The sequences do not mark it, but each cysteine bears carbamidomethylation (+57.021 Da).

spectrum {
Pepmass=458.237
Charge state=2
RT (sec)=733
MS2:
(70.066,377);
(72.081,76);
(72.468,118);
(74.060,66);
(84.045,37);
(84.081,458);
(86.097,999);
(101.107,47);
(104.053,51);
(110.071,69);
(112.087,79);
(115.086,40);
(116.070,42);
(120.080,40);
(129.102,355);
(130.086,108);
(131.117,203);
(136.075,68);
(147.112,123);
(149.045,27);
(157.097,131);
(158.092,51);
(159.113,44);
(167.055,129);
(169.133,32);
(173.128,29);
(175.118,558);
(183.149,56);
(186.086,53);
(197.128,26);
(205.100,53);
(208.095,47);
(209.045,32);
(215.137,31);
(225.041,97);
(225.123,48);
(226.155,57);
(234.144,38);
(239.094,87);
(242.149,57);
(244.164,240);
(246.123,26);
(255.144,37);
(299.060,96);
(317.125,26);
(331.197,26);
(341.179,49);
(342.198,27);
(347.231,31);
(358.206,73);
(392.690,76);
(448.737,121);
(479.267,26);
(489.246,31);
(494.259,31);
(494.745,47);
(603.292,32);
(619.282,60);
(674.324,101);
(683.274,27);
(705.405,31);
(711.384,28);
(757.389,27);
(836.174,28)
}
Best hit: LQANMNPK (prob. 0.99)
Modified residues: none
Calculated monoisotopic mass: 914.4644 Da
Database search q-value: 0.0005
Peak assignments:
mz,ion
70.066,imm P
84.045,imm Q-NH3
84.081,imm K-NH3
86.097,imm L/I
101.107,imm K
104.053,imm M
129.102,y1-H2O
130.086,y1-NH3
147.112,y1
225.123,b2-NH3
226.155,y2-H2O
242.149,b2
244.164,y2
317.125,internal-ANM
341.179,y3-NH3
358.206,y3
489.246,y4
603.292,y5
674.324,y6

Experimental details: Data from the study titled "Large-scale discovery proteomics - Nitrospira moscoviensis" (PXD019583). Sample origin: Nitrospira moscoviensis. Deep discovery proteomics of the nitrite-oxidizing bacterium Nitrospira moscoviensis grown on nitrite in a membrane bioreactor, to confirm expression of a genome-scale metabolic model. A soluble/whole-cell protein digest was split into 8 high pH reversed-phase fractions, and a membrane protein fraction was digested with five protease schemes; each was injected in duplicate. Recorded for this sample: run type: fraction series; strain: M-1; genome: NZ_CP011801.1; material: cells; medium: NOB mineral salts medium with nitrite; setting: membrane bioreactor, steady state; extract: soluble protein fraction, high pH reversed-phase fractionated; fraction: high pH fraction 3. Enzymatic digestion was performed using trypsin. The instrument in this experiment was Q Exactive.